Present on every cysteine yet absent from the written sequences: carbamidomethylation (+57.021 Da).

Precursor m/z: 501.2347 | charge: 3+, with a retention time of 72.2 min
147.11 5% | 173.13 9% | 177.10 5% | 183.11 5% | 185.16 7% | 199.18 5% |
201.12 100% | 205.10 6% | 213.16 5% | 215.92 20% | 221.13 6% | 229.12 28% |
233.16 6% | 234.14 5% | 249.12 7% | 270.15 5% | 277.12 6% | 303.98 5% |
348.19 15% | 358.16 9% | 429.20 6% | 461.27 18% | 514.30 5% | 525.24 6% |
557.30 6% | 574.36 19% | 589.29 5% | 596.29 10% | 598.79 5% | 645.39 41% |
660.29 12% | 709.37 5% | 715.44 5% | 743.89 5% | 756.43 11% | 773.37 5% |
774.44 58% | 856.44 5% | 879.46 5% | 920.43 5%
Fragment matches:
y5+ 660.29
y5-CH4SO+ 596.29
b2+ 205.10
y8++ 525.24
y6-CH4SO+ 709.37
y7+ 920.43
y6+ 773.37
a2+ 177.10
y9++ 598.79
Top hit: FGTFEFLSNHM[+15.9949]R (90%)
Modifications: oxidation on M11 | Precursor mass error: +0.2 ppm | Explained intensity: 12% | Bonds covered: 6 of 11 | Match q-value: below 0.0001 | Observed mass: 1500.682 Da
Probably mixed in: DLEALLNSK, 2+, precursor 501.78. Ions: y1+ 147.11, b2+ 229.12, y2+ 234.14, y3+ 348.19, b3+ 358.16, b4+ 429.20, y4+ 461.27, y5+ 574.36, y6+ 645.39, y7+ 774.44, b8+ 856.44

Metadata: The sample comes from Bos taurus. Recorded for this sample: material: testes parenchyma. Digestion: trypsin. Fragment spectra were generated by HCD and measured on Q Exactive.